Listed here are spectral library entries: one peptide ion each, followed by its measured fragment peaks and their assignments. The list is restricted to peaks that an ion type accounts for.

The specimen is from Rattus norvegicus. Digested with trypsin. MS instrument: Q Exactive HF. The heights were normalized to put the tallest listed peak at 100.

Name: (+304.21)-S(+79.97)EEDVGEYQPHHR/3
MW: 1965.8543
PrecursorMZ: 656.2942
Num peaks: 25
110.071 15 imm. H
136.076 44 imm. Y
175.119 30 y1+
187.071 7 GE internal
235.118 9 PH internal
295.151 6 y2-NH3+
305.214 7 whole tag
312.177 17 y2+
449.236 9 y3+
503.278 16 b2-H3PO4+
529.261 9 y4-NH3+
546.289 100 y4+
632.319 11 b3-H3PO4+
674.348 13 y5+
747.347 69 b4-H3PO4+
837.410 28 y6+
845.324 30 b4+
846.415 11 b5-H3PO4+
903.437 13 b6-H3PO4+
944.394 6 b5+
966.455 8 y7+
1023.473 51 y8+
1032.478 22 b7-H3PO4+
1122.542 8 y9+
1130.457 6 b7+
Estimated confidence: near certain, 99%

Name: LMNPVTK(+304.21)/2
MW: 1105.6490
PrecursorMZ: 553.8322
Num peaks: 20
169.133 93 PV-CO internal
184.108 6 NP-CO internal
197.128 19 PV internal
212.103 9 NP internal
217.137 57 a2+
245.132 32 b2+
246.090 14 MN internal
280.165 3 PVT-H2O internal
298.176 5 PVT internal
305.214 8 whole tag
311.171 12 NPV internal
359.175 13 b3+
412.217 3 NPVT internal
451.320 56 y1+
534.357 5 y2-H2O+
651.436 40 y3+
730.477 13 y4-H2O+
748.488 100 y4+
845.503 3 y5-NH3+
862.531 8 y5+
Estimated confidence: very likely, 90%